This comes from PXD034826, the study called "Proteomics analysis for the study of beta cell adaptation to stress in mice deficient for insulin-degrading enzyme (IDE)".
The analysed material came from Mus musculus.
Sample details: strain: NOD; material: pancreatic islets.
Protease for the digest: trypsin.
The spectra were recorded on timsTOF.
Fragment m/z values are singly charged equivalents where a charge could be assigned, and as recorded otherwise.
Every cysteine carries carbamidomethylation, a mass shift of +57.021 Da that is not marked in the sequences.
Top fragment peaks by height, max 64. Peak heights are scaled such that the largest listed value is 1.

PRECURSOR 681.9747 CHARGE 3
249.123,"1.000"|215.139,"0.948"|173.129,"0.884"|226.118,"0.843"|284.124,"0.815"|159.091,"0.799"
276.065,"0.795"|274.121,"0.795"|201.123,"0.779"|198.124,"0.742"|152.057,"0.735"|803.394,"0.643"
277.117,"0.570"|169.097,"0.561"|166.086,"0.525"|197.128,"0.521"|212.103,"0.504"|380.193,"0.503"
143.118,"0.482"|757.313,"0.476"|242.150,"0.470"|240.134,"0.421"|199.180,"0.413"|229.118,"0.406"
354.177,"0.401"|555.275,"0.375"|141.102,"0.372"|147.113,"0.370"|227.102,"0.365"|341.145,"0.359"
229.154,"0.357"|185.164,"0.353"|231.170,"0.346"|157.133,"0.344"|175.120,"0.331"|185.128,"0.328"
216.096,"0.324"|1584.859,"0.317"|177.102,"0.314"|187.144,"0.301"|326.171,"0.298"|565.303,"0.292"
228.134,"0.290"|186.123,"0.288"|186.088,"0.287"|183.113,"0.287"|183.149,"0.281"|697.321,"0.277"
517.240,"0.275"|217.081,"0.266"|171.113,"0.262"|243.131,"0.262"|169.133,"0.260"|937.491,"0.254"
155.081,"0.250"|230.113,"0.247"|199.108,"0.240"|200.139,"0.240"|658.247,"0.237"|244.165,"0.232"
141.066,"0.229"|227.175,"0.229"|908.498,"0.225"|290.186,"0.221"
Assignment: DCVGPEVENACANPAAGTVI
Assignment confidence: 60%
Measured neutral mass: 2042.902 Da
Peak identities: 276.07 is b2; 757.31 is b7; 231.17 is y2; 658.25 is b6